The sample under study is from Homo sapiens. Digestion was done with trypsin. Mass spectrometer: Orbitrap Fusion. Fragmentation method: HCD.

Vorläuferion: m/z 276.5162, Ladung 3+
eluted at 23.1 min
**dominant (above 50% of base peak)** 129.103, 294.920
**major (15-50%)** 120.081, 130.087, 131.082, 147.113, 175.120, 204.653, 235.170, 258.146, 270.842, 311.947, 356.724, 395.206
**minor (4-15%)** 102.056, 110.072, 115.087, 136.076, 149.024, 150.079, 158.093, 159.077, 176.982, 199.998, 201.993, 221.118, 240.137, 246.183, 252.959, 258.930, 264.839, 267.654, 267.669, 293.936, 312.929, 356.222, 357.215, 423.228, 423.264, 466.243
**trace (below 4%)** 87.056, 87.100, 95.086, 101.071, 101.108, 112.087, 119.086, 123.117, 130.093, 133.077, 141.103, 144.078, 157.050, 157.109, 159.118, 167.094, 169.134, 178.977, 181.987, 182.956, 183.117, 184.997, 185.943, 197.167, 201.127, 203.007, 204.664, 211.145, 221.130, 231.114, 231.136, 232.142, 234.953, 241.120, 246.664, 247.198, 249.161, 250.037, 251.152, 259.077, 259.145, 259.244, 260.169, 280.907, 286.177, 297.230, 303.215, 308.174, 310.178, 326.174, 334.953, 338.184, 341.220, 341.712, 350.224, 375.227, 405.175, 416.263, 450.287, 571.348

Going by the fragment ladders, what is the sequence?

A precursor at m/z 276.5162 with charge 3+ means a neutral mass of 826.527 Da.

y ions in order from the C-terminus, measured from water plus a proton (19.018):
y1 147.113: +128.095 = K
y2 246.183: +99.070 = V
y3 375.227: +129.044 = E
y5 571.348: +196.121 = possibly P + V
Beyond the last y ion, up to the whole peptide (MH+): 256.19 = perhaps K + K

So far the sequence reads [gap 256.19][gap 196.121]EVK, with masses in place of the unread parts.

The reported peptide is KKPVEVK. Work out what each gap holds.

256.19 Da is KK, whose residues add up to 256.190.
196.121 Da is PV, whose residues add up to 196.121.
Calculated mass 826.528 Da; observed 826.527 Da.

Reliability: 98%
Peaks accounted for: 101.108 = a1 | 102.056 = immonium E | 129.103 = b2^2+ | 130.087 = y1-NH3 | 147.113 = y1 | 246.183 = y2 | 270.842 = parent-NH3^3+ | 286.177 = y5^2+ | 326.174 = int PVE | 341.220 = b6^2+ | 341.712 = y6-NH3^2+ | 350.224 = y6^2+ | 357.215 = y3-H2O | 375.227 = y3 | 571.348 = y5